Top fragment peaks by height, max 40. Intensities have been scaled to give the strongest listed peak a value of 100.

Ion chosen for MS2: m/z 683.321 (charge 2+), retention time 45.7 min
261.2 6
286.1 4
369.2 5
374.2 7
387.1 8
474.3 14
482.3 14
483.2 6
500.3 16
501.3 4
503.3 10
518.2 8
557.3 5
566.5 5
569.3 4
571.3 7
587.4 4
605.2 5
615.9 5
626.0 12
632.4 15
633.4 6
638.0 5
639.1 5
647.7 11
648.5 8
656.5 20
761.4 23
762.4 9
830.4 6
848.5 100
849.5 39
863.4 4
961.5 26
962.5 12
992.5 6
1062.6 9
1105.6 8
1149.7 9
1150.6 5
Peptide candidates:
* N[Deamidated]TSTLSEEEINK: near certain, 98%
Mods: deamidation on N1
Molecular formula: C55H92N14O26
Calculated mass: 1364.6307 Da
Explained intensity: 76%
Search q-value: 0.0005
From protein: Chaperone protein DnaK (dnaK, Q49539)
Organism: Mesomycoplasma hyopneumoniae
Peak labels: y2+ 261.2, b3-H2O+ 286.1, y3+ 374.2, b4-H2O+ 387.1, b5-H2O+ 500.3, y4+ 503.3, b5+ 518.2, y10-H2O++ 566.5, b6-H2O+ 587.4, b6+ 605.2, y11++ 626.0, y5+ 632.4, y5+ iso1 633.4, y6+ 761.4, y6+ iso1 762.4, y7-H2O+ 830.4, y7+ 848.5, y7+ iso1 849.5, b8+ 863.4, y8+ 961.5, y8+ iso1 962.5, b9+ 992.5, y9+ 1062.6, b10+ 1105.6, y10+ 1149.7, y10+ iso1 1150.6

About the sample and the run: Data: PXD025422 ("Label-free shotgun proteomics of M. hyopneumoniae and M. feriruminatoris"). Organisms in this study: Mesomycoplasma hyopneumoniae 232 and Mycoplasma feriruminatoris. The digesting enzyme was trypsin. Note that the data were acquired on LTQ Orbitrap Velos with CID fragmentation. Fragment m/z values are accurate only to about 0.5.